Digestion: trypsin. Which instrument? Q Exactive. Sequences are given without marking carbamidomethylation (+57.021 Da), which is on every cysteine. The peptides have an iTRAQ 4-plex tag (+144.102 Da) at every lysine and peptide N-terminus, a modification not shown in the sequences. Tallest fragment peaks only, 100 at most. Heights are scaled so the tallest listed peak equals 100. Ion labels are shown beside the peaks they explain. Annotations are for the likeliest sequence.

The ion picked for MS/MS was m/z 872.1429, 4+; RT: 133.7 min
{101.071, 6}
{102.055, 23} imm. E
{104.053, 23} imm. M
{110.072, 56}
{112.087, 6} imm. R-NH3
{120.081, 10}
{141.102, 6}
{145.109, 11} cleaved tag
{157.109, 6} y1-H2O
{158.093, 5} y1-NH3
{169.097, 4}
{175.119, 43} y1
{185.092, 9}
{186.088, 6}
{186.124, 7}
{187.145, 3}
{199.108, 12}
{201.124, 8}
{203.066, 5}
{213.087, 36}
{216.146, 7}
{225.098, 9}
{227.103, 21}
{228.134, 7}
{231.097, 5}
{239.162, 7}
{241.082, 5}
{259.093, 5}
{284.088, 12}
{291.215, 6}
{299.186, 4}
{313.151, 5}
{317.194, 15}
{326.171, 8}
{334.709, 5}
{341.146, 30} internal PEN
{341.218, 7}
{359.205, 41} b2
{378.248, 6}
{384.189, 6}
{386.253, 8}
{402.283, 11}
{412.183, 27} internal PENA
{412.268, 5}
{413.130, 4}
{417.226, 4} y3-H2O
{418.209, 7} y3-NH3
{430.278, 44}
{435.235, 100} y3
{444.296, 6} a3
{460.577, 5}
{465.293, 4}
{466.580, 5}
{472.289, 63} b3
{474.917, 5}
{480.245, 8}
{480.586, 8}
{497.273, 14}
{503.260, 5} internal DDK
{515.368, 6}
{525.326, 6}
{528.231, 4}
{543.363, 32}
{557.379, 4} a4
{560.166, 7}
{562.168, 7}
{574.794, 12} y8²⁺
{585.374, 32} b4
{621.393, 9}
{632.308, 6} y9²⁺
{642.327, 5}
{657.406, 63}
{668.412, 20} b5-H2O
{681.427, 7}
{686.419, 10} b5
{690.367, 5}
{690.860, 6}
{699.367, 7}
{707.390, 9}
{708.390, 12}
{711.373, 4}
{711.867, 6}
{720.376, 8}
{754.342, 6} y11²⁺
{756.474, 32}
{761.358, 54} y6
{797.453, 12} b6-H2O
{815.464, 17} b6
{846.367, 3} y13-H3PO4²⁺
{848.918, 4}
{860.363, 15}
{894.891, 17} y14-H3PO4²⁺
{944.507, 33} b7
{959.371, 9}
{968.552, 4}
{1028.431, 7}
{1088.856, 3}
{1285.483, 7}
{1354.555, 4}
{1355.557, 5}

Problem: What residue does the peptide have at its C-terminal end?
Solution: That is arginine (R).

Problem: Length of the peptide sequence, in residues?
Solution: It contains 27 residues.

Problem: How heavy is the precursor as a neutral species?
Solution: Result 3484.542 Da; calc: (m/z − 1.00728) × 4.

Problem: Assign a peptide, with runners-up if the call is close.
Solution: VDIITEEMPENALPS(ph)DEDDKDPNDPYR
ID confidence: very strong
Close rivals: n/a

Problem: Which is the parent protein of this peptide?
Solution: AP-3 complex subunit delta-1 (Ap3d1, O54774), residues 770 to 796.

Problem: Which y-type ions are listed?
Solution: y1, y3, y6, y8, y9 and y11.

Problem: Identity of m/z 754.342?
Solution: The ion y11²⁺ accounts for m/z 754.342: the last 11 residues (EDDKDPNDPYR), charge 2+.